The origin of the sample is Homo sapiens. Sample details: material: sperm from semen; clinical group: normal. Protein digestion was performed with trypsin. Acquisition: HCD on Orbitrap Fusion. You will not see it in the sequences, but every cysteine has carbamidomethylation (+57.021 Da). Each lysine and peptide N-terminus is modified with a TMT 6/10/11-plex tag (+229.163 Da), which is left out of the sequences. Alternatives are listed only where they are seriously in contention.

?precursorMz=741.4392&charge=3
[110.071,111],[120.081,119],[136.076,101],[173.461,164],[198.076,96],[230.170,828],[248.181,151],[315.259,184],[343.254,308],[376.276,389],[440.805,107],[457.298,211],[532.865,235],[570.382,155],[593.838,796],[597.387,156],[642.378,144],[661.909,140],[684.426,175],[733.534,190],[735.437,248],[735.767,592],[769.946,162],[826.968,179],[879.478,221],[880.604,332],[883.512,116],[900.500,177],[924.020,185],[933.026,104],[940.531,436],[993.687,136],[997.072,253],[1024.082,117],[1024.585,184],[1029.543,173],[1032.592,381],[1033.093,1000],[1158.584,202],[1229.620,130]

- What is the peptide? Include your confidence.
  INLNSEEEALFKK
ID confidence: very strong

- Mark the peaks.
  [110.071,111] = ?,[120.081,119] = Imm-F,[136.076,101] = ?,[173.461,164] = ?,[198.076,96] = ?,[230.170,828] = tag ion,[248.181,151] = ?,[315.259,184] = a1,[343.254,308] = b1,[376.276,389] = y1,[440.805,107] = y3 2+,[457.298,211] = b2,[532.865,235] = y5 2+,[570.382,155] = b3,[593.838,796] = ?,[597.387,156] = y6 2+,[642.378,144] = ?,[661.909,140] = y7 2+,[684.426,175] = b4,[733.534,190] = y2,[735.437,248] = precursor-H2O 3+,[735.767,592] = precursor-NH3 3+,[769.946,162] = y9 2+,[826.968,179] = y10 2+,[879.478,221] = ?,[880.604,332] = y3,[883.512,116] = y11 2+,[900.500,177] = b6,[924.020,185] = b12 2+,[933.026,104] = ?,[940.531,436] = y12 2+,[993.687,136] = y4,[997.072,253] = ?,[1024.082,117] = ?,[1024.585,184] = ?,[1029.543,173] = b7,[1032.592,381] = ?,[1033.093,1000] = ?,[1158.584,202] = b8,[1229.620,130] = b9

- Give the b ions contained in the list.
  b1, b2, b3, b4, b6, b7, b8, b9 and b12.

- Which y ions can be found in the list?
  y1, y2, y3, y4, y5, y6, y7, y9, y10, y11 and y12.

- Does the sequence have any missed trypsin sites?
  The peptide has 1, after K12.

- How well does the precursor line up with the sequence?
  +1.4 ppm, based on a calculated m/z of 741.4382.